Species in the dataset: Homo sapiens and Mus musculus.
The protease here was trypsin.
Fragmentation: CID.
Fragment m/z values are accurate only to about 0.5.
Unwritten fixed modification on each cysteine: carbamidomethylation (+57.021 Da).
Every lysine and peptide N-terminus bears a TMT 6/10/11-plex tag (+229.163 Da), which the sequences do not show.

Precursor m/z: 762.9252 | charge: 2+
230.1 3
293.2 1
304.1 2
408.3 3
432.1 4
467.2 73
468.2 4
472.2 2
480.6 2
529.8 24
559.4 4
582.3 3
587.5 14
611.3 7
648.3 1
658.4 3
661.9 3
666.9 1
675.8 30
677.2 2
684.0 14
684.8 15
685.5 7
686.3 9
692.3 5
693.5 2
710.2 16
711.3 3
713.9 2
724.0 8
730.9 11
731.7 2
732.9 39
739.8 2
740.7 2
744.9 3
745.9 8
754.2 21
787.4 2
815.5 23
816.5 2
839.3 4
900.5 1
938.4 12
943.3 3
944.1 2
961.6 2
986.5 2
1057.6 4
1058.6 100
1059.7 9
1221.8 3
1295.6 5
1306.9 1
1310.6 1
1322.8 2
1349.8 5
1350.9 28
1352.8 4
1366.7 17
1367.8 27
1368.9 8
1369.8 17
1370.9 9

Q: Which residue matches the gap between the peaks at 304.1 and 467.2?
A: The residue matching the gap of 163.1 is tyrosine (Y), residue mass 163.1.

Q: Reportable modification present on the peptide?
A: No, none to report.

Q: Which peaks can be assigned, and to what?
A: y2 = 304.1, y3 = 467.2, y4 = 582.3, y5 = 710.2, y6 = 839.3, y7 = 938.4, b1 = 587.5, b2 = 686.3, b3 = 815.5, b5 = 1058.6, b5²⁺ = 529.8, b6 = 1221.8, b6²⁺ = 611.3, b7 = 1350.9, b7²⁺ = 675.8, y5-H2O = 692.3, a1 = 559.4, a2 = 658.4, a7 = 1322.8, parent-H2O²⁺ = 754.2, y3 iso1 = 468.2, y5-H2O iso1 = 693.5, y5 iso1 = 711.3, b3 iso1 = 816.5, b5 iso1 = 1059.7

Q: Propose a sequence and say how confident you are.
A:
* KVEQDYER	0.99

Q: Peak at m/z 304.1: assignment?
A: It is y2 at m/z 304.1: the last 2 residues (ER), charge 1+.

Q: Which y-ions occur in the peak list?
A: y2, y3, y4, y5, y6 and y7.

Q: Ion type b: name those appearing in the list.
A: b1, b2, b3, b5, b6 and b7.